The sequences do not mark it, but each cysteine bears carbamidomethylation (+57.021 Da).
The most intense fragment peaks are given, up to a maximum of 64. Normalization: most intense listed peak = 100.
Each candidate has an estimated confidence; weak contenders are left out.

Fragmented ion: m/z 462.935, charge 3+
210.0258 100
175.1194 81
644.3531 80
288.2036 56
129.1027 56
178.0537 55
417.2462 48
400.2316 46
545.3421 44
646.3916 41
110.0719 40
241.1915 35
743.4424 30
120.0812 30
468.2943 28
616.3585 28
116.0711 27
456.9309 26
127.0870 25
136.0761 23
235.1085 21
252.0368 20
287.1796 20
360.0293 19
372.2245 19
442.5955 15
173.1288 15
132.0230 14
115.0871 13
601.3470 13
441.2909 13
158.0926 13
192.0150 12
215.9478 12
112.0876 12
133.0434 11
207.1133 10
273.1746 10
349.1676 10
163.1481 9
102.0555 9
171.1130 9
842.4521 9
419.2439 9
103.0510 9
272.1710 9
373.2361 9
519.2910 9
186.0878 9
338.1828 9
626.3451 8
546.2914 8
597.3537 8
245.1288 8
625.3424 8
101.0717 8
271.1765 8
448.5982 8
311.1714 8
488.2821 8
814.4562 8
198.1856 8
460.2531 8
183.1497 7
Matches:
- [Carbamyl]-SLRPFPTKELR - 0.85
Modifications: carbamylation on the N-terminus | Elemental formula: C62H103N19O17 | Explained intensity: 45% | Bonds covered: 7 of 10 | Measured neutral mass: 1385.783 Da
Marked peaks: [(102.0555, "imm. E"), (103.0510, "a1+"), (112.0876, "imm. R-NH3"), (120.0812, "imm. F"), (158.0926, "y1-NH3+"), (175.1194, "y1+"), (245.1288, "int PF"), (271.1765, "y2-NH3+"), (273.1746, "y4++"), (288.2036, "y2+"), (372.2245, "y6++"), (400.2316, "b3+"), (417.2462, "y3+"), (456.9309, "parent-H2O+++"), (545.3421, "y4+"), (616.3585, "a5+"), (626.3451, "b5-H2O+"), (644.3531, "b5+"), (646.3916, "y5+"), (743.4424, "y6+"), (814.4562, "a7+"), (842.4521, "b7+")]

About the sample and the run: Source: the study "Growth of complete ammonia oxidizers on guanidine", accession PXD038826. This sample is of Candidatus Nitrospira inopinata origin. Digestion enzyme: trypsin. Fragmentation by HCD; spectra measured on Q Exactive HF.